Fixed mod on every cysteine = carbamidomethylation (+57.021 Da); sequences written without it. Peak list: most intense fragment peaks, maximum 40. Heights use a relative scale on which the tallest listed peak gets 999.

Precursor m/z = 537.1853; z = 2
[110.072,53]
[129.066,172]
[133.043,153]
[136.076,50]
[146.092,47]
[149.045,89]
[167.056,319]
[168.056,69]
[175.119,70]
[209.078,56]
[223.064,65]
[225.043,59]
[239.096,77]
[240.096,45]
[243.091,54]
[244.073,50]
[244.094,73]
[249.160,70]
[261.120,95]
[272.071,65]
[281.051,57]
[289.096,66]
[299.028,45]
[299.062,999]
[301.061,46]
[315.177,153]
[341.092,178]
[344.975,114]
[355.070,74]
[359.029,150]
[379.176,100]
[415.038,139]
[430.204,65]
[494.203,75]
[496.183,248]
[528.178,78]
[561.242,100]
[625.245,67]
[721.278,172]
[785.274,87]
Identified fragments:
- 175.12: y1 +R
- 379.18: y3 +GM(+15.99)
- 494.20: y4 +D
- 625.25: y5 +M
- 785.27: y6 +C
- 289.10: b2 +QC
- 315.18: y3-CH4SO
- 430.20: y4-CH4SO
- 561.24: y5-CH4SO
- 721.28: y6-CH4SO
- 272.07: b2-NH3
- 528.18: precursor-H2O++
- 133.04: Imm-C(cam)
Putative peptide: QCCMDGM(+15.99)R
Assignment confidence: 90%
Other possibilities: none found
Precursor error: +0.2 ppm
Observed mass: 1072.356 Da

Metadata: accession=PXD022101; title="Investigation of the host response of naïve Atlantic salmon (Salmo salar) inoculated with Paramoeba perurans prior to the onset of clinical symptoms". The analysed material came from Salmo salar. Recorded for this sample: material: blood serum. Digestion protease: trypsin. How were the spectra acquired? On Q Exactive, using HCD.